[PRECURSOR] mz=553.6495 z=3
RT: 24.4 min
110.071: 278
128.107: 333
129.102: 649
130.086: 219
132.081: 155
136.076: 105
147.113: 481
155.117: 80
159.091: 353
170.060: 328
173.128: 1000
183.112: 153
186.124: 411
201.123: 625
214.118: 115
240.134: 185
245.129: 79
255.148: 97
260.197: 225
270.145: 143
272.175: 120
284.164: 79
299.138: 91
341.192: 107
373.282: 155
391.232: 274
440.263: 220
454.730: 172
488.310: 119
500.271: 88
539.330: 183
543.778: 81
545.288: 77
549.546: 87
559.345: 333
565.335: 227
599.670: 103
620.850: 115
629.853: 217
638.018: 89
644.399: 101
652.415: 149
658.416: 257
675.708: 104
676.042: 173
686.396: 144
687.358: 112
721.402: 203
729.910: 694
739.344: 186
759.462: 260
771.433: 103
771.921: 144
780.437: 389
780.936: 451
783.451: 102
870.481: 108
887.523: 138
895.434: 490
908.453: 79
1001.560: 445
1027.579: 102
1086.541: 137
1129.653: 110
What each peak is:
- y1-H2O, 129.102
- y1-NH3, 130.086
- y1, 147.113
- a2, 173.128
- b2-H2O, 183.112
- b2, 201.123
- y2, 260.197
- b3-H2O, 270.145
- y3, 373.282
- y4, 488.310
- y5, 559.345
- y10++, 565.335
- y11-H2O++, 620.850
- y11++, 629.853
- y6, 658.416
- y12++, 686.396
- y13-NH3++, 721.402
- y13++, 729.910
- y7, 759.462
- y14-H2O++, 771.433
- y14-NH3++, 771.921
- y14++, 780.437
- y14++ isotope, 780.936
- y8, 887.523
- y9, 1001.560
- y10, 1129.653
Plausible peptides:
1. VTSLEKNQTVADIIK (0.99)
Mods: none | Precursor error: +1.0 ppm | Cleavages seen: 14 of 14 | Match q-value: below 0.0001 | Protein match: Uncharacterized protein (Amuc_1230, B2URH0) | Position in protein: 232-246 | Taxon: Akkermansia muciniphila | Measured neutral mass: 1657.927 Da
Probable second peptide in the scan: WLDQRDKNKPFMLVVGHK/4 at m/z 553.55, with y3 341.192, y4 440.263, y5 539.330, y6 652.415, y7 783.451, y9 1027.579

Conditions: Derived from Akkermansia muciniphila ATCC BAA-835. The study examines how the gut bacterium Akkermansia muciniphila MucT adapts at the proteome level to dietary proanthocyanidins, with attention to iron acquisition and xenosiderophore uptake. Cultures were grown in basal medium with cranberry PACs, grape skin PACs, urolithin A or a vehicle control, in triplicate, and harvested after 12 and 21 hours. The sample: strain: MucT (ATCC BAA-835); material: cells; medium: basal medium; treatment: vehicle control; time: 21 h. The enzyme used for digestion was trypsin. Spectra were recorded on Orbitrap Exploris 480 using HCD fragmentation.